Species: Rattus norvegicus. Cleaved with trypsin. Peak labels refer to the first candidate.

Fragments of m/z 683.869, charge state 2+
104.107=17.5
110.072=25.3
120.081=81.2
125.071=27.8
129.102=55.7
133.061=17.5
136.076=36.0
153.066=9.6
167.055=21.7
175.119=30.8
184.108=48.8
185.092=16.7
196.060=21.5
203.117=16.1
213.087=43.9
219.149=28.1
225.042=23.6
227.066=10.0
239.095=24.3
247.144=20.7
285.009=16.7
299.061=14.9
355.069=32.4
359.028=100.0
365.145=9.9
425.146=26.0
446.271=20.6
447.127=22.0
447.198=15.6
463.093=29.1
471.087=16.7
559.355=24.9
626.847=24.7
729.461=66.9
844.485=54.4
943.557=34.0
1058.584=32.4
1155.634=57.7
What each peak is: [(175.119, "y1"), (446.271, "y4"), (559.355, "y5"), (729.461, "y7"), (844.485, "y8"), (943.557, "y9"), (1058.584, "y10"), (1155.634, "y11"), (626.847, "y12++"), (184.108, "a2")]
Sequence: NPPDVDGLIGTIR
Est. probability: 99%
Modified residues: none
Intensity explained: 34%
Bond coverage: 9 of 12
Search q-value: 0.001
Order not shown by the fragments: G7-L8, G10-I12